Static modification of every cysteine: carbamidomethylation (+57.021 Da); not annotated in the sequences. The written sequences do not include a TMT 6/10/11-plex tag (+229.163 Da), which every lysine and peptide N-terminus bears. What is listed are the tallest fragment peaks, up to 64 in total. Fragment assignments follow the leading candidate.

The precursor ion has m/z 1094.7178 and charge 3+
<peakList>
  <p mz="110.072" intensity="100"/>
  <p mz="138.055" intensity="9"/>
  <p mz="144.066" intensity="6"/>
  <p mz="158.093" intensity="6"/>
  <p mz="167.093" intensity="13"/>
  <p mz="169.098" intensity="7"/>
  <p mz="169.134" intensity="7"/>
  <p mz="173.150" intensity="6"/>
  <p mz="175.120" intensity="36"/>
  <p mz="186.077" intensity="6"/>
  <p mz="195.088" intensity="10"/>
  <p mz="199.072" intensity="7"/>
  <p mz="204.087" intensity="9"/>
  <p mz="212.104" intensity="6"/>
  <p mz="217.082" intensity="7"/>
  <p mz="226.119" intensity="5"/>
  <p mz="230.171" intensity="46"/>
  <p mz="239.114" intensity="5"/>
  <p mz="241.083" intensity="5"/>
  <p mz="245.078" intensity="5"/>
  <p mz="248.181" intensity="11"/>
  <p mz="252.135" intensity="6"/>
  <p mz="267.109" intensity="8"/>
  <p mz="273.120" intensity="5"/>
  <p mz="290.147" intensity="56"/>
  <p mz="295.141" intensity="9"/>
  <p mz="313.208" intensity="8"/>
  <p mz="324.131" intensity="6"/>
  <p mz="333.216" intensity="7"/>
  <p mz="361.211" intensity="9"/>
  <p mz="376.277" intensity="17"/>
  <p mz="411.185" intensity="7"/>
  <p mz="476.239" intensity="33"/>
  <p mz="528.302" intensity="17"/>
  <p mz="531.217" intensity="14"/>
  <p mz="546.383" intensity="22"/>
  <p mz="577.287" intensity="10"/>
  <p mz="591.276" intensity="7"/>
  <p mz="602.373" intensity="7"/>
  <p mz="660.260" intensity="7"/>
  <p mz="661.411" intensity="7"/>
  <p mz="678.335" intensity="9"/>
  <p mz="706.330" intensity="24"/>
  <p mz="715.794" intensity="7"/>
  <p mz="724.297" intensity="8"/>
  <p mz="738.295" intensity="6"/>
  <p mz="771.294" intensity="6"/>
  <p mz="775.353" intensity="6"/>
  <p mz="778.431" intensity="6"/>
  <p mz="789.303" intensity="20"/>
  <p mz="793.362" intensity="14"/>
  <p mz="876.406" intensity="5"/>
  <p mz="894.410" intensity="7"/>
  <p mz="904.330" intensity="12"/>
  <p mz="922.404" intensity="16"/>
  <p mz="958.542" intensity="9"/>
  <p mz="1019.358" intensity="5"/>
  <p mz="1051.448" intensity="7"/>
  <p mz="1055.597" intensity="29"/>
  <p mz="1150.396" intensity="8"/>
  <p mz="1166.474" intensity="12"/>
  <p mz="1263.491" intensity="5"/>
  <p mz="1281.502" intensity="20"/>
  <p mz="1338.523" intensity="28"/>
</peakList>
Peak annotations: imm(H) 110.07, y1-NH3 158.09, internal GH-CO 167.09, y1 175.12, internal GH 195.09, internal DT-H2O 199.07, internal DT 217.08, intact tag 230.17, internal HE-CO 239.11, internal ED 245.08, internal HE 267.11, y2-NH3 273.12, y2 290.15, internal GHE 324.13, a1 333.22, b1 361.21, b2 476.24, y5-H3PO4 531.22, b3 577.29, y6-H3PO4 660.26, a4 678.34, b4 706.33, b11++ 738.30, b5-H2O 775.35, y7-H3PO4 789.30, b5 793.36, a6 894.41, y8-H3PO4 904.33, b6 922.40, y9-H3PO4 1019.36, b7 1051.45, y10-H3PO4 1150.40, b8 1166.47, b9-H2O 1263.49, b9 1281.50, b10 1338.52
Proposed peptide: MDTESEEDDGHEWEDMDDEEGS(+79.97)DDR (confident)
Modified residues: phosphorylation on S22; Calculated mass: 3281.1285 Da; Precursor error: +0.9 ppm; Observed mass: 3281.132 Da

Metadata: The sample was sourced from Mus musculus. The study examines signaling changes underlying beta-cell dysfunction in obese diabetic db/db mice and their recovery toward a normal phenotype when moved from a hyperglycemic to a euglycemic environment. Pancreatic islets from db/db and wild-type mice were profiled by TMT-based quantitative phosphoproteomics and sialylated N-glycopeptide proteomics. Recorded for this sample: strain: C57BL/6J; material: pancreatic islets.